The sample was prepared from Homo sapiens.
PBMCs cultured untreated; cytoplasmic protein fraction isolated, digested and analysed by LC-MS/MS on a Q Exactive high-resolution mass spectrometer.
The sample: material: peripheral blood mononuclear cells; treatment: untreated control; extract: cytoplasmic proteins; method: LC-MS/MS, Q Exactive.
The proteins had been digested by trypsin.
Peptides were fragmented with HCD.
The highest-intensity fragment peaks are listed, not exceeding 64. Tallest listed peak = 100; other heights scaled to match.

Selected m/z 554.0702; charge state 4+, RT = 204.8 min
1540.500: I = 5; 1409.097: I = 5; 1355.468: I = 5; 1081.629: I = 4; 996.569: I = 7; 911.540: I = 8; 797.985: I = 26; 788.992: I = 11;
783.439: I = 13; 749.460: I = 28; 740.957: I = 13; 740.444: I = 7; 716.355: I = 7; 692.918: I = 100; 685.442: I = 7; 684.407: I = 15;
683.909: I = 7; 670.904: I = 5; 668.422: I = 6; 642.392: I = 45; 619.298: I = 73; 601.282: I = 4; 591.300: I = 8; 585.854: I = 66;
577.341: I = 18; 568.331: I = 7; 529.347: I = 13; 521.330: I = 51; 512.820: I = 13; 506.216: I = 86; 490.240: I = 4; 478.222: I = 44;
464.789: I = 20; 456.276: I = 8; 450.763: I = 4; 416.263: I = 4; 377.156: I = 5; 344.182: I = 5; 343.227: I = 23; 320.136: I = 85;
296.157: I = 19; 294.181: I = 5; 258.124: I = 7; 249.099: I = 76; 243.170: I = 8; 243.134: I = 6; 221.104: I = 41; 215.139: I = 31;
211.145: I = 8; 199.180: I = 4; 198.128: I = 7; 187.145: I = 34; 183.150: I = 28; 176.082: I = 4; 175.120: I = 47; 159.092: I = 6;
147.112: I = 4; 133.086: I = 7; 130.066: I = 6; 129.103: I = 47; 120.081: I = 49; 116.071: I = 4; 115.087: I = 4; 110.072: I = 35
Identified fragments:
y1 175.12
y3 416.26
y4 529.35
y5 685.44
y5^2+ 343.23
y7^2+ 464.79
y8^2+ 521.33
y9^2+ 585.85
y10^2+ 642.39
y11^2+ 692.92
y12^2+ 749.46
y13^2+ 797.99
b2 249.10
b3 320.14
b4 506.22
b5 619.30
b6 716.36
y5-NH3 668.42
y6-NH3 783.44
y7-NH3 911.54
y7-NH3^2+ 456.28
y8-NH3^2+ 512.82
y9-NH3^2+ 577.34
y11-H2O^2+ 683.91
y11-NH3^2+ 684.41
y13-H2O^2+ 788.99
b5-H2O 601.28
a2 221.10
a4 478.22
a5 591.30
internal LP-CO 183.15
internal LT-CO 187.15
internal LP 211.15
internal LT 215.14
internal IE 243.13
internal AW 258.12
internal TIE 344.18
H immonium 110.07
W immonium 159.09
Proposed sequence: [Gln->pyro-Glu]-QHAWLPLTIEIKDRLQLR, confident, 99%
Molecular formula: C102H165N29O26 | Intensity explained: 82% | Bond coverage: 14 of 17 | Species: Homo sapiens | Measured neutral mass: 2212.252 Da | Order taken from the database: Q1-H2, K12-D13, Q16-L17